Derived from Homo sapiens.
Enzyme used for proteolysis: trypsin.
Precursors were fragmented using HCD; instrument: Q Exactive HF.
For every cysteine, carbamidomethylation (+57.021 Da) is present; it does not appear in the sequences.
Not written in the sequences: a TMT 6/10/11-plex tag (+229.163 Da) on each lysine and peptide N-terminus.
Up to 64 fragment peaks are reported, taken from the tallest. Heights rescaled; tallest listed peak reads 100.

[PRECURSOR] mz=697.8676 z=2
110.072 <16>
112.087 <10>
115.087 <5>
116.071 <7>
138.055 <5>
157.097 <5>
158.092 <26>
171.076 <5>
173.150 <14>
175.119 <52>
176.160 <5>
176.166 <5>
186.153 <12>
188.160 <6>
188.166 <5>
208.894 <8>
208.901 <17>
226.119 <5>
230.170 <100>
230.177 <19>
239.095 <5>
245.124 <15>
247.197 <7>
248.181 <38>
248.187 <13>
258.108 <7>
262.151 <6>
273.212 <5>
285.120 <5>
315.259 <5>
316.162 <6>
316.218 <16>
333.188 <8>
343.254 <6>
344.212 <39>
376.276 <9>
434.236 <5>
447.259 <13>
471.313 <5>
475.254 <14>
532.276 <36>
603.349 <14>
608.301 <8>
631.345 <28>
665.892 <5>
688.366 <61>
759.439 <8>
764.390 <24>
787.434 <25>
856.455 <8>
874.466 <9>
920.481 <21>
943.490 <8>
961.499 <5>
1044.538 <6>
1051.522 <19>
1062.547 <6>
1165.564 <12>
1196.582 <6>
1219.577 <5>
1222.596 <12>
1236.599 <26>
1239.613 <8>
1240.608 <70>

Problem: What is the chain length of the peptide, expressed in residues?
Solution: Its length is 12 residues.

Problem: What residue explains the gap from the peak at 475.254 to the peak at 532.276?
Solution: That is a gap of 57.022, so it matches glycine (G) (residue mass 57.021).

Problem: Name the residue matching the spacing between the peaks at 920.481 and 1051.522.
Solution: They sit 131.041 apart, and that matches methionine (M) (residue mass 131.040).

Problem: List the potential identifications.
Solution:
#1 NMGVGVSSTASR | firm

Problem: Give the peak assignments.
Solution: cleaved tag at 230.170 | b5 at 688.366 | y1 at 175.119 | b1 at 344.212 | b3 at 532.276 | b4 at 631.345 | y1-NH3 at 158.092 | b6 at 787.434 | y8 at 764.390 | y10 at 920.481 | y11 at 1051.522 | a1 at 316.218 | y2-NH3 at 245.124 | b2 at 475.254 | a4 at 603.349 | a2 at 447.259 | imm. R-NH3 at 112.087 | b7 at 874.466 | b8-H2O at 943.490 | y6 at 608.301 | y3 at 333.188 | a6 at 759.439 | b7-H2O at 856.455 | y3-NH3 at 316.162 | b9 at 1062.547 | b9-H2O at 1044.538 | y2 at 262.151 | y4 at 434.236 | b8 at 961.499 | int(GV) at 157.097

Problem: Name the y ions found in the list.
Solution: y1, y2, y3, y4, y6, y8, y10 and y11.